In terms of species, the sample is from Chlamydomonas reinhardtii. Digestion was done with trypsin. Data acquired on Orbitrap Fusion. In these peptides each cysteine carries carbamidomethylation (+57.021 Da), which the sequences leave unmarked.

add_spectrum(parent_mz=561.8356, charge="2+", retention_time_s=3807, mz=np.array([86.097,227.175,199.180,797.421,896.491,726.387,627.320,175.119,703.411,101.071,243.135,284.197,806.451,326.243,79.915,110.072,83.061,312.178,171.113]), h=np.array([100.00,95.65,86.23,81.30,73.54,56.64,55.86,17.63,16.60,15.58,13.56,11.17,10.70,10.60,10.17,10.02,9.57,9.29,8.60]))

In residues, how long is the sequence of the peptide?
Residue count: 10.

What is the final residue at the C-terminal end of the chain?
The residue is arginine (R).

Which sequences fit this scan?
{"LLVAVSEVHR": "99%"}

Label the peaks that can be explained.
- Imm-L/I, 86.097
- b2, 227.175
- a2, 199.180
- y7, 797.421
- y8, 896.491
- y6, 726.387
- y5, 627.320
- y1, 175.119
- internal LVA, 284.197
- b3, 326.243
- Imm-H, 110.072
- y2, 312.178
- internal VA, 171.113

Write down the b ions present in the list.
b2 and b3.

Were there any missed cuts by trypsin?
No, none.